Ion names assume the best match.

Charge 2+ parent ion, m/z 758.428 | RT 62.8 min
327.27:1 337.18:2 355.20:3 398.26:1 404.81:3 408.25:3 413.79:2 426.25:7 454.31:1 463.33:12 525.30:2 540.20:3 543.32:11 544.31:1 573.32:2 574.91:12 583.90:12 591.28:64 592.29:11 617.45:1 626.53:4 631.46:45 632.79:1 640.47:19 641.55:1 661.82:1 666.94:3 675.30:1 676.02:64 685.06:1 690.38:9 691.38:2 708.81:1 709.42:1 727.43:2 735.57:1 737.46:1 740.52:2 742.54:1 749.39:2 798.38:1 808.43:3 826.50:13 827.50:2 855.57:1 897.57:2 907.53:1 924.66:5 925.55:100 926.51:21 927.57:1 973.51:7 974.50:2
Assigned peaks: 463.33 [b6^2], 543.32 [b2], 544.31 [b2 iso1], 573.32 [y6-H2O], 574.91 [b9-H2O^2], 583.90 [b9^2], 591.28 [y6], 592.29 [y6 iso1], 631.46 [b10-H2O^2], 640.47 [b3], 641.55 [b3 iso1], 676.02 [b11^2], 690.38 [y7], 691.38 [y7 iso1], 727.43 [b4], 808.43 [b5-H2O], 826.50 [b5], 827.50 [b5 iso1], 897.57 [a6], 925.55 [b6], 926.51 [b6 iso1], 973.51 [y10], 974.50 [y10 iso1]
Best match: [TMTpro]-THPSVVPGSIAF
P(correct): 99%
Modified residues: a TMTpro tag on the N-terminus
Elemental formula: C64[13C]7H111N15[15N]2O19
Calculated monoisotopic mass: 1514.8418 Da
Cleavages seen: 7 of 11
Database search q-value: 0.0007
Protein match: Vesicle-fusing ATPase (NSF, P46459)
Residues: 51-62
Organism: Homo sapiens
Order not fixed by the main ion series: T1-H2, P7-S9, I10-A11

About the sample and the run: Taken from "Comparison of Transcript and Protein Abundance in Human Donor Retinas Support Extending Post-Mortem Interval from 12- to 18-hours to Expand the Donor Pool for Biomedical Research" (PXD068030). The biological material was derived from Homo sapiens. The sample: material: retina (macular punch inferior to fovea); mixed in multiplex: post-mortem interval 12 h and 18 h, 7 donors; fraction: high pH fraction 26% acetonitrile. Proteins were cut into peptides with trypsin. Fragmentation by CID; spectra measured on Orbitrap Eclipse. Fragment tolerance: 0.5 m/z.